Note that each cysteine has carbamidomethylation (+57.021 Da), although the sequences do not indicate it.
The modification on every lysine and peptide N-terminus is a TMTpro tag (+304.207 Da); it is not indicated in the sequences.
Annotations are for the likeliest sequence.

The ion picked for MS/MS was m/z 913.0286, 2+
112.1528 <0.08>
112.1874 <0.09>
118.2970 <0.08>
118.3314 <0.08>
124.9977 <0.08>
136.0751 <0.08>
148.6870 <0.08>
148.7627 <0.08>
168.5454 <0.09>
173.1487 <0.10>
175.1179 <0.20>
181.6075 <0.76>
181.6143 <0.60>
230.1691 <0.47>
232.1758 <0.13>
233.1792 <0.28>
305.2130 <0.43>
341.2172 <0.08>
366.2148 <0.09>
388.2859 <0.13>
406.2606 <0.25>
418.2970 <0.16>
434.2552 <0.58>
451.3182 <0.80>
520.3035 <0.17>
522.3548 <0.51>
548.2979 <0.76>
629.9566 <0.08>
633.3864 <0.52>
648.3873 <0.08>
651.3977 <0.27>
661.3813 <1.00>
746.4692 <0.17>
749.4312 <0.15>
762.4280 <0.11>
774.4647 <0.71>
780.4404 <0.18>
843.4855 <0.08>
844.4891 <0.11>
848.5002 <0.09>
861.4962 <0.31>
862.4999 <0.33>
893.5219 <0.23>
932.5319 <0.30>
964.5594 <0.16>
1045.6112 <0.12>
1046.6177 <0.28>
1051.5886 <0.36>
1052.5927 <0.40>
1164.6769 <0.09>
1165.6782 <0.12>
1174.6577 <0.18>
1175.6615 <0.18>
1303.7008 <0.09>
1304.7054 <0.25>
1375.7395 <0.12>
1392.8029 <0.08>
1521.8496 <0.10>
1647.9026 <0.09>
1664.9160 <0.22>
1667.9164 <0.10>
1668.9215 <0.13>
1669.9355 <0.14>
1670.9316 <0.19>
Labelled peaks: 451.3182 = y1, 522.3548 = y2, 651.3977 = y3, 780.4404 = y4, 893.5219 = y5, 964.5594 = y6, 1051.5886 = y7, 1164.6769 = y8, 434.2552 = b1, 548.2979 = b2, 661.3813 = b3, 774.4647 = b4, 861.4962 = b5, 932.5319 = b6, 1045.6112 = b7, 1174.6577 = b8, 1303.7008 = b9, 762.4280 = y4-H2O, 843.4855 = b5-H2O, 406.2606 = a1, 520.3035 = a2, 633.3864 = a3, 746.4692 = a4, 341.2172 = int(NLI), 305.2130 = whole tag, 862.4999 = b5 isotope, 1052.5927 = y7 isotope, 1165.6782 = y8 isotope, 1175.6615 = b8 isotope
Call: ENLISALEEAK (confidence 99%)
Modifications: only the fixed ones; Calculated mass: 1824.0490 Da; Mass error: -3.5 ppm; Backbone bonds with an ion: 10 of 10; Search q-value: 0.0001; Organism: Homo sapiens; Measured neutral mass: 1824.043 Da; Stretches of unproven order: none

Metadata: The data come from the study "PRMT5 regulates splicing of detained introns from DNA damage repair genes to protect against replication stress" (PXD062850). Sample species: Homo sapiens. Sample details: material: Merkel cell carcinoma cells. For digestion, trypsin was used. Which instrument and fragmentation? Orbitrap Eclipse and HCD.